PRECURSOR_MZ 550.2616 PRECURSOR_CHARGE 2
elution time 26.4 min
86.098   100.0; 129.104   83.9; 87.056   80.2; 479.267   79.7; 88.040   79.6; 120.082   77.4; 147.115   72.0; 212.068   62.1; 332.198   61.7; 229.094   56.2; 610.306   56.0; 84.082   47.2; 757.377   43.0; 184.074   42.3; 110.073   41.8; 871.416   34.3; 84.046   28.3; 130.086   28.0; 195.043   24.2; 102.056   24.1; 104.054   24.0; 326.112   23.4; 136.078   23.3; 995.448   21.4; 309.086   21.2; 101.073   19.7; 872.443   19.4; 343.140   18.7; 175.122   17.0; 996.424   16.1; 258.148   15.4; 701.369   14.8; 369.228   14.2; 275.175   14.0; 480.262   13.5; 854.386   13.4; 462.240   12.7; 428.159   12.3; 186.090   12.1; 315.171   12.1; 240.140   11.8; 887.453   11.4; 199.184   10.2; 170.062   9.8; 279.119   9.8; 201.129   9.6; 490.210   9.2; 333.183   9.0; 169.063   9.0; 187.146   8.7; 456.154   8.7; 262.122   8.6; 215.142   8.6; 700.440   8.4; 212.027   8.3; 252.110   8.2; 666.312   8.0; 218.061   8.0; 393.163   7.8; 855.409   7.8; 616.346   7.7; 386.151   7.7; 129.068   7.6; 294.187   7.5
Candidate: NNNFMFGQK - confident
PTMs: none; Elemental formula: C48H70N14O14S; Calculated mass: 1098.4917 Da; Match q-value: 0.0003; Protein's organism: Homo sapiens; Precursor neutral mass: 1098.509 Da; Cleavage: one end was not made by the enzyme
Marked peaks:
imm(Q-NH3) 84.05
imm(K-NH3) 84.08
a1 87.06
imm(Q) 101.07
imm(M) 104.05
imm(F) 120.08
y1-H2O 129.10
y1-NH3 130.09
y1 147.12
int GQ 186.09
b2-NH3 212.07
b2 229.09
y4 2+ 240.14
y2-NH3 258.15
int NF 262.12
y2 275.18
int FM 279.12
y3-NH3 315.17
b3-NH3 326.11
y3 332.20
b3 343.14
int NFM 393.16
y4-NH3 462.24
y4 479.27
b4 490.21
y5 610.31
y6 757.38
y7-NH3 854.39
y7 871.42

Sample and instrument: Taxon: Homo sapiens. Recorded for this sample: strain: HK-2; material: cells; treatment: sodium oxalate. Cleaved with trypsin. Fragment spectra were generated by HCD and measured on Q Exactive.